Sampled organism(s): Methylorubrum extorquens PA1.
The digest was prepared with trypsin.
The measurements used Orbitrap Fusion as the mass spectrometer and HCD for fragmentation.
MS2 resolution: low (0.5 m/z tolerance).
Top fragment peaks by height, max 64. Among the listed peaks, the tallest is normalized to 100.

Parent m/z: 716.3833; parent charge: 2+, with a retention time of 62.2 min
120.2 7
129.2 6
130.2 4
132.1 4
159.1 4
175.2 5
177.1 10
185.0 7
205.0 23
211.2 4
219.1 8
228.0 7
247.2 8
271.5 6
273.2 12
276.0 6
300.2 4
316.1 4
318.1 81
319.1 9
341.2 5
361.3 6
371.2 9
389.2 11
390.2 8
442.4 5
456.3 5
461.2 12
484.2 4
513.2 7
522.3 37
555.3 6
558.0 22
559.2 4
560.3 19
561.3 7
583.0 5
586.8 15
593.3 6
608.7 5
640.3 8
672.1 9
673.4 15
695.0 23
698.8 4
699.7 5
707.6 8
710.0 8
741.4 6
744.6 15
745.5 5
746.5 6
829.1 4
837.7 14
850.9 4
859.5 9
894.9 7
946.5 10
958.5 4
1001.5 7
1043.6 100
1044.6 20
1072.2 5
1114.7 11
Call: GFIAPSDALVANTR
Assignment confidence: firm
Competing matches: none in contention
Modifications: none | Theoretical neutral mass: 1430.7518 Da | Precursor mass error: +0.2 ppm | Matched intensity: 65% | Backbone bonds with an ion: 12 of 13 | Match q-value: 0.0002 | Taxon: Methylorubrum extorquens | Observed mass: 1430.752 Da
Ions assigned: [(120.2, "imm F"), (175.2, "y_1"), (177.1, "a_2"), (205.0, "b_2"), (276.0, "y_2"), (300.2, "b_3-H2O"), (318.1, "b_3"), (361.3, "a_4"), (371.2, "b_4-H2O"), (389.2, "b_4"), (390.2, "y_3"), (461.2, "y_4"), (522.3, "y_10++"), (555.3, "b_6-H2O"), (558.0, "y_11++"), (560.3, "y_5"), (561.3, "y_5 isotope"), (673.4, "y_6"), (707.6, "parent-H2O++"), (741.4, "b_8-H2O"), (744.6, "y_7"), (745.5, "y_7 isotope"), (859.5, "y_8"), (946.5, "y_9"), (1043.6, "y_10"), (1044.6, "y_10 isotope"), (1114.7, "y_11")]